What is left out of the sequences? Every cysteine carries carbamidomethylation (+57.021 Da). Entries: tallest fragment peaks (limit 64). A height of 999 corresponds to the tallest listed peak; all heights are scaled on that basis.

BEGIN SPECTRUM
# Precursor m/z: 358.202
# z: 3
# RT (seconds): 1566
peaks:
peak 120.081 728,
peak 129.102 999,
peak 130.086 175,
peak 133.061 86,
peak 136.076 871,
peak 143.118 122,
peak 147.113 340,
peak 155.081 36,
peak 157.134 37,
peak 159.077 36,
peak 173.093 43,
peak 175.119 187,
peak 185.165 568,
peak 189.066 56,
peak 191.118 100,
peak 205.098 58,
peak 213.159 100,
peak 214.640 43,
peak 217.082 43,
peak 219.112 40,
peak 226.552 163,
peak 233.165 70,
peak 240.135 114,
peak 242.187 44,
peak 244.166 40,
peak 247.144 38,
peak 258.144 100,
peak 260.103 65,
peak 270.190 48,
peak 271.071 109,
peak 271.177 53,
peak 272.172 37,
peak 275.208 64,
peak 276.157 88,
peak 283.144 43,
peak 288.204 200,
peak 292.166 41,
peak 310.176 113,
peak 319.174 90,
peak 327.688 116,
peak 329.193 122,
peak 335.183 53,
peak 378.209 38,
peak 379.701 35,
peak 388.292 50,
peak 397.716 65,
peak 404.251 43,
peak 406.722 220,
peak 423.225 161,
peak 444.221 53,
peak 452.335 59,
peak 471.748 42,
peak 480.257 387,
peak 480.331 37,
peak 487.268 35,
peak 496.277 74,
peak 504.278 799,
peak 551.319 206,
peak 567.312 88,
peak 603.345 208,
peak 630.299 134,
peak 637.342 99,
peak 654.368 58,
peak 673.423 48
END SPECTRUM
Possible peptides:
1) IFGTPERPR (high, 99%)
Elemental formula: C48H77N15O13; Share of listed intensity explained: 23%; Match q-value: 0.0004; Protein match: Large ribosomal subunit protein uL18 (rplR, H9UD81); Neutral mass: 1071.584 Da
Peaks accounted for: 120.081 [immonium F] | 175.119 [y1] | 214.640 [y3++] | 233.165 [a2] | 272.172 [y2] | 319.174 [y5-NH3++] | 327.688 [y5++] | 378.209 [y6++] | 397.716 [y7-H2O++] | 406.722 [y7++] | 471.748 [y8-NH3++] | 480.257 [y8++] | 637.342 [y5-NH3] | 654.368 [y5]

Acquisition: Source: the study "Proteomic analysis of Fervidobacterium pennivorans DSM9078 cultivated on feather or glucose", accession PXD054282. This one is from Fervidobacterium pennivorans DSM 9078. Recorded for this sample: strain: DSM 9078; genome: CP003260. The digest was prepared with trypsin. Instrument of acquisition: Orbitrap Exploris 480.